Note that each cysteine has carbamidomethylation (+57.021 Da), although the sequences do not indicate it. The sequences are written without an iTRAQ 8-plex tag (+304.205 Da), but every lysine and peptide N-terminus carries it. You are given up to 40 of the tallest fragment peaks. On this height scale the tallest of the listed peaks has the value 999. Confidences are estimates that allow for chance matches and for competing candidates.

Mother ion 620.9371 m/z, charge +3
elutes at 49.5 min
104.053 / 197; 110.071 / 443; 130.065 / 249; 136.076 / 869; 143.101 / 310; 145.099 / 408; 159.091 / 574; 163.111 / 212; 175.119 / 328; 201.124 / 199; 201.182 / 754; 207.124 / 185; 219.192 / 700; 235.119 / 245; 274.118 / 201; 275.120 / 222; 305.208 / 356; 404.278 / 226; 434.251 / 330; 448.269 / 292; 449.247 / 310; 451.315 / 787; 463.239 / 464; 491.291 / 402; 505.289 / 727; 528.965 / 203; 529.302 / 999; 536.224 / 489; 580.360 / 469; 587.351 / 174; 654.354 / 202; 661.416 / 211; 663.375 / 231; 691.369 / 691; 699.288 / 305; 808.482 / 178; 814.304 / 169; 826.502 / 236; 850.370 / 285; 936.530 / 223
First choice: WYFDMDYGGCSR
Reliability: 99%
Calculated monoisotopic mass: 1859.7914 Da | Precursor mass error: -1.0 ppm | Intensity explained: 22% | Backbone bonds with an ion: 5 of 11 | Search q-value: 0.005 | Protein match: Lacunin (C7M84_016398, A0A423SN99) | Residues: 294-305 | Protein's organism: Penaeus vannamei | Observed mass: 1859.789 Da
Fragment ions: y1 +R 175.119 | y5 536.224 | y6 +Y 699.288 | b1 +W 491.291 | b2 +Y 654.354 | imm M 104.053 | imm Y 136.076 | imm W 159.091

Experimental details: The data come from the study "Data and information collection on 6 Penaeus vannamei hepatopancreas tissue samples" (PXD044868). Origin (species): Penaeus vannamei. Conditions of this sample: material: hepatopancreas; treatment: white spot syndrome virus infection; time: 12 h post infection. The enzyme used for digestion was trypsin. The instrument in this experiment was Q Exactive HF.